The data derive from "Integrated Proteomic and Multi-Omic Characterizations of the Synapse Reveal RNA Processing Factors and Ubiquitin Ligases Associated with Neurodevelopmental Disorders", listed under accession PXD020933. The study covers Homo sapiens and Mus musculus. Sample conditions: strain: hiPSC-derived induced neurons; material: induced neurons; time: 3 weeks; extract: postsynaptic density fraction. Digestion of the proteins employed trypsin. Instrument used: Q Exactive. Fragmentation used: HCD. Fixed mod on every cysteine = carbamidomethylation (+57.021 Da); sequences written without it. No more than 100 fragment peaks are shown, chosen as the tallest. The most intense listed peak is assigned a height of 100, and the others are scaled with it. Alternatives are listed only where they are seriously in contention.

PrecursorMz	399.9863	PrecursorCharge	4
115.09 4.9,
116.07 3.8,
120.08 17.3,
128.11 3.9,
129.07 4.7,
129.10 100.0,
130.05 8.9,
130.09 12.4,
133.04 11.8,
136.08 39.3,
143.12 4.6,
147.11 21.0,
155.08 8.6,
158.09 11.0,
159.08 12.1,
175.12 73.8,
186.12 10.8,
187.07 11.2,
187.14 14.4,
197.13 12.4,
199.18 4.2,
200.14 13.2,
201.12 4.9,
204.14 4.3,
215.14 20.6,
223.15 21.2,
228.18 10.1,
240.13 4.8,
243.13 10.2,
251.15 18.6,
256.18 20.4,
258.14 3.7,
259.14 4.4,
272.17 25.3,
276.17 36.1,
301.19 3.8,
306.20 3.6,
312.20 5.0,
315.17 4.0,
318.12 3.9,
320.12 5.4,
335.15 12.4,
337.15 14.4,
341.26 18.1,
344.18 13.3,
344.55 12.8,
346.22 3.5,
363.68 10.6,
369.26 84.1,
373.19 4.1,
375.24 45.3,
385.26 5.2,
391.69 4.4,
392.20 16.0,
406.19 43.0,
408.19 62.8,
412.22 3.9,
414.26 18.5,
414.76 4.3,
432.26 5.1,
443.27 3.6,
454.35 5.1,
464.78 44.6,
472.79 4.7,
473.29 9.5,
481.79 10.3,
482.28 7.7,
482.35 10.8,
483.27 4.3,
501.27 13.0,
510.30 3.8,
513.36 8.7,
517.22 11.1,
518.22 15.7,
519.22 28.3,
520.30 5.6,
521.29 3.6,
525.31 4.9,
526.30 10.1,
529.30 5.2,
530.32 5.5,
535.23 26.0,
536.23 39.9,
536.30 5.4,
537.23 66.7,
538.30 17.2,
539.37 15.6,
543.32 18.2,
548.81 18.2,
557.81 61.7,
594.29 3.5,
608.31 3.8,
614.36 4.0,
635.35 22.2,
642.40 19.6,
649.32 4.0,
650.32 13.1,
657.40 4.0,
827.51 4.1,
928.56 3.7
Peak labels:
- y_1 +R, 175.12
- y_2 +T, 276.17
- y_3 +V, 375.24
- y_4 +Y, 538.30
- y_5 +P, 635.35
- b_2 +HI, 251.15
- b_7^2, 432.26
- b_8^2 +V, 481.79
- b_9^2 +P, 530.32
- y_1-17, 158.09
- y_2-17, 259.14
- b_3-18, 346.22
- b_8-18^2, 472.79
- b_8-17^2, 473.29
- a_2, 223.15
- immonium Y, 136.08
Putative peptide: HIIKENKVPYVTR [99%]
Elemental formula: C73H121N21O19 | Backbone bonds with an ion: 7 of 12 | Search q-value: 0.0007